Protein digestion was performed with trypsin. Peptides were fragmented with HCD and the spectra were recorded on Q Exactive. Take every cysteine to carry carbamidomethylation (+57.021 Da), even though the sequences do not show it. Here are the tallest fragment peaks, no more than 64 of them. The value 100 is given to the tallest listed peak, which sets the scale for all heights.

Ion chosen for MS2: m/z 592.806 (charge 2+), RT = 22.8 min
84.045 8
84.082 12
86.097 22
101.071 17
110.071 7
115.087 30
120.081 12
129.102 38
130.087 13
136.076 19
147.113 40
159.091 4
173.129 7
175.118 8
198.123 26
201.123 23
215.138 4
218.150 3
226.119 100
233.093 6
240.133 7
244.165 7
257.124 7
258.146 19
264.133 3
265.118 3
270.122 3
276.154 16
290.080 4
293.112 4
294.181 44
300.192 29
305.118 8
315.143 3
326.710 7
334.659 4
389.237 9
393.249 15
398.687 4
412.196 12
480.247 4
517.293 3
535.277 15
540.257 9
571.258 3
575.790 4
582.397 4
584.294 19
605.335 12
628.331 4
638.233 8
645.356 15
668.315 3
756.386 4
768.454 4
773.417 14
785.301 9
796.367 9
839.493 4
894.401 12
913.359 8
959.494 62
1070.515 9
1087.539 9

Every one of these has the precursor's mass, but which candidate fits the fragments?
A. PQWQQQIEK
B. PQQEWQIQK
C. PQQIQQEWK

A: PQWQQQIEK.

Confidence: 99%
Annotation: Imm-E-H2O (84.045); Imm-K-NH3 (84.082); Imm-L/I (86.097); Imm-Q (101.071); y1-H2O (129.102); y1-NH3 (130.087); y1 (147.113); Imm-W (159.091); a2 (198.123); b2 (226.119); QQ internal (257.124); y2-H2O (258.146); y2 (276.154); QW internal (315.143); y3 (389.237); b3 (412.196); y7++ (480.247); y4 (517.293); y8-H2O++ (535.277); b4 (540.257); QWQQ internal (571.258); p-NH3++ (584.294); y5-NH3 (628.331); y5 (645.356); b5 (668.315); y6-NH3 (756.386); y6 (773.417); b6 (796.367); y7 (959.494); y8-NH3 (1070.515); y8 (1087.539)